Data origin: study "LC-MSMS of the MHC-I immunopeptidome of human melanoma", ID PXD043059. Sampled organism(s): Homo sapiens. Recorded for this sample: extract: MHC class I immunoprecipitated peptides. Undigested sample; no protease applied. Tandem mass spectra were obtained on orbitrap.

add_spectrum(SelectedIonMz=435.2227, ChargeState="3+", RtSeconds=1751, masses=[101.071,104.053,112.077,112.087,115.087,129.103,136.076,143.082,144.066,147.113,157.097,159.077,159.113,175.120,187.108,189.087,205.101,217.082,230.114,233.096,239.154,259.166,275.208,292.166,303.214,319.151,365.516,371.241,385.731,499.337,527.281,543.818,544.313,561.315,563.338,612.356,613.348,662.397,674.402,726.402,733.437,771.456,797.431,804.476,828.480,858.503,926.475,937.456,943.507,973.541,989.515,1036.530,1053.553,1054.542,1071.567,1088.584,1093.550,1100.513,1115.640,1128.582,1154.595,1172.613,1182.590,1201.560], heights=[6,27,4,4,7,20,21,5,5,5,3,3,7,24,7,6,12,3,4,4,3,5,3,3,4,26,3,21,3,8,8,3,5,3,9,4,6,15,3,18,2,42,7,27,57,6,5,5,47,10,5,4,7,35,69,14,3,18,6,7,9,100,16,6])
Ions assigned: y1+ (175.120), y7+ (828.480), y8+ (943.507), y9+ (1071.567), y10+ (1172.613), b2+ (233.096), y5-NH3+ (612.356), y8-NH3+ (926.475), y9-H2O+ (1053.553), y9-NH3+ (1054.542), y9-H2O++ (527.281), y10-H2O+ (1154.595), a2+ (205.101), internal TQ (230.114), Q immonium (101.071), M immonium (104.053), R-NH3 immonium (112.087)
Suggested sequence: MTQDAQNALRR
Confidence in the match: good
Mods: none
Theoretical neutral mass: 1302.6463 Da
Precursor error: +0.0 ppm
Bonds covered: 5 of 10
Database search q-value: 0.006
From protein: Replication factor C subunit 5 (RFC5, P40937)
Organism: Homo sapiens
Measured neutral mass: 1302.646 Da